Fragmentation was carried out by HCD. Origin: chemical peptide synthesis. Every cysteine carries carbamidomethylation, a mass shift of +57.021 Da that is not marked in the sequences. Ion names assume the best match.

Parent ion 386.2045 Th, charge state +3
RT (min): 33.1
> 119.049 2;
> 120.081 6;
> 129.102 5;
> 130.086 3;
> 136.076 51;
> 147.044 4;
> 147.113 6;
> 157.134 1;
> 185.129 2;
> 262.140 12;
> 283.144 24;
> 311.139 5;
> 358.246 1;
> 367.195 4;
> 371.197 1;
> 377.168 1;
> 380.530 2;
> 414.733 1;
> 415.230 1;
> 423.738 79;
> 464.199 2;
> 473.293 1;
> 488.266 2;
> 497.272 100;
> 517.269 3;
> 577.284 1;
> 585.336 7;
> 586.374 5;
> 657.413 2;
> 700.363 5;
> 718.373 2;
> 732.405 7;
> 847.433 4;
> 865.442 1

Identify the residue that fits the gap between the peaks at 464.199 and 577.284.
The match is leucine or isoleucine (L/I): gap 113.085, residue mass 113.084.

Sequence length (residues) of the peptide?
9 residues long.

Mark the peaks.
| m/z | ion |
|---|---|
| 147.113 | y1 |
| 262.140 | y2 |
| 377.168 | y3 |
| 464.199 | y4 |
| 577.284 | y5 |
| 367.195 | y6^2 |
| 423.738 | y7^2 |
| 497.272 | y8^2 |
| 311.139 | b2 |
| 129.102 | y1-18 |
| 130.086 | y1-17 |
| 414.733 | y7-18^2 |
| 488.266 | y8-18^2 |
| 283.144 | a2 |
| 380.530 | p-17^3 |
| 120.081 | immonium F |
| 136.076 | immonium Y |

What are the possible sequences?
YFLRLSDDK
Match probability: 0.99
Next best: none

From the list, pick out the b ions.
b2.

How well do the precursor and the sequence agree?
theoretical_mz=386.2048; error=-0.6 ppm.

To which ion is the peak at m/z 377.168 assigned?
At m/z 377.168: y3, corresponding to the last 3 residues (DDK), charge 1+.